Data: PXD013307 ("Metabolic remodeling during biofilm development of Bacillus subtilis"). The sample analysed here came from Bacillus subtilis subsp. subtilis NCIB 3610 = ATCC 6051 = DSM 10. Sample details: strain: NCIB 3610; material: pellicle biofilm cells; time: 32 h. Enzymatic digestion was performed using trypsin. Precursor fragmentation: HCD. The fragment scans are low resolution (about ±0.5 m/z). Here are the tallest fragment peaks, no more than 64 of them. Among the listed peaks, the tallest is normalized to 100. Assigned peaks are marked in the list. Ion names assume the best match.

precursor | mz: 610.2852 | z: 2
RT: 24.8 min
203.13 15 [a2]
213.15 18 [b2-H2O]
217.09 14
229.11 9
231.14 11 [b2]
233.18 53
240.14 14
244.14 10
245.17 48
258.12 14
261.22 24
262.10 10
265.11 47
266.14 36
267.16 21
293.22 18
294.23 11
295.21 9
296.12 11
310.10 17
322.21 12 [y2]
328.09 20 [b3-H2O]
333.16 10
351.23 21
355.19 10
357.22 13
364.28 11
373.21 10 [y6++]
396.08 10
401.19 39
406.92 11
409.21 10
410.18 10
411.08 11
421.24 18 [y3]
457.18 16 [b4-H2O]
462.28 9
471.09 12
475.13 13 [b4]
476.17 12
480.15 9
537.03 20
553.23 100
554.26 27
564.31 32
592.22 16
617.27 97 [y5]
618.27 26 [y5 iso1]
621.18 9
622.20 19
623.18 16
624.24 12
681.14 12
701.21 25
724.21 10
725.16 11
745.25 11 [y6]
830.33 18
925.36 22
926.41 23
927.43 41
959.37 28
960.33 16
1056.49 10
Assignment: ETDEQPVVM(ox)R (very likely)
Modified residues: oxidation on M9 | Chemical formula: C49H82N14O20S | Calculated monoisotopic mass: 1218.5551 Da | Matched intensity: 21% | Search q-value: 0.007 | Protein: Glutamine--fructose-6-phosphate aminotransferase [isomerizing] (glmS, P0CI73) | Residues: 255-264 | Neutral mass: 1218.556 Da | Order taken from the database: E1-T2, D3-E4, P6-V7, M9-R10